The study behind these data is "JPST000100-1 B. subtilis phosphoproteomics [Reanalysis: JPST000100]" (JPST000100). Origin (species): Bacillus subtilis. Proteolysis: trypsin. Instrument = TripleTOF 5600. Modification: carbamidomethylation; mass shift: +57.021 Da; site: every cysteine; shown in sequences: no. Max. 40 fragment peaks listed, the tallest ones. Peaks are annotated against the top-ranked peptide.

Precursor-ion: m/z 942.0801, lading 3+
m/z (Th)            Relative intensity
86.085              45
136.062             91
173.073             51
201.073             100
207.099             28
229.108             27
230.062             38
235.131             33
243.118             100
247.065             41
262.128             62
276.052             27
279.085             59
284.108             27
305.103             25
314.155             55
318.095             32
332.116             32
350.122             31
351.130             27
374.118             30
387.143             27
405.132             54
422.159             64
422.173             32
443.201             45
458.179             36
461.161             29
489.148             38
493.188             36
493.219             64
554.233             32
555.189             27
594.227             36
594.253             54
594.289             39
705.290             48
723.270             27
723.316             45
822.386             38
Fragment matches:
422.17 y3 +CDK
594.25 y5 +TA
705.29 b6
Likeliest peptide: AEIEMMDAYDYVVENDNVETACDK
Confidence: toss-up, 60%
Other possibilities: another sequence or form [toss-up, 40%]